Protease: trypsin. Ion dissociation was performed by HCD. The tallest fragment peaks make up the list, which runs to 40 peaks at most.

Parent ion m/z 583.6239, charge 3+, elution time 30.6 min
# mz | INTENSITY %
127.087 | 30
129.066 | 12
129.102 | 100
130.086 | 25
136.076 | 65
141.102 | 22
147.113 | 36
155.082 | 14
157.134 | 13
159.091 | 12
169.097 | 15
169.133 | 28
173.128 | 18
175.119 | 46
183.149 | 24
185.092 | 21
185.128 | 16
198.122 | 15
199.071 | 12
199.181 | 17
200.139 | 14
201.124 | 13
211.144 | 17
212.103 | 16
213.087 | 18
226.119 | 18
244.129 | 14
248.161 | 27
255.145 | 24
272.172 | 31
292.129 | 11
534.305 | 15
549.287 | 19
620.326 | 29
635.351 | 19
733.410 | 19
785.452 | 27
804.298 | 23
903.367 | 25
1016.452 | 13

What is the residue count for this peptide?
17 residues in total.

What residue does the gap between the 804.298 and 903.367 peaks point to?
The peaks are 99.069 apart, matching valine (V) with residue mass 99.068.

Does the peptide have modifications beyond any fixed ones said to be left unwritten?
Yes. Mods: deamidation on N2.

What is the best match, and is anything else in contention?
KN(deam)EGGSDDVIIAATETK
Match confidence: fairly confident

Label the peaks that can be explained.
{"129.10": "y1-H2O", "147.11": "y1", "620.33": "y6", "248.16": "y2", "903.37": "b9", "130.09": "y1-NH3", "804.30": "b8", "733.41": "y7", "549.29": "y5", "226.12": "b2-H2O", "244.13": "b2", "1016.45": "b10"}

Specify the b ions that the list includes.
b2, b8, b9 and b10.

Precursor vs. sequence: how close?
Theory gives m/z 583.6231; the error is then +1.3 ppm.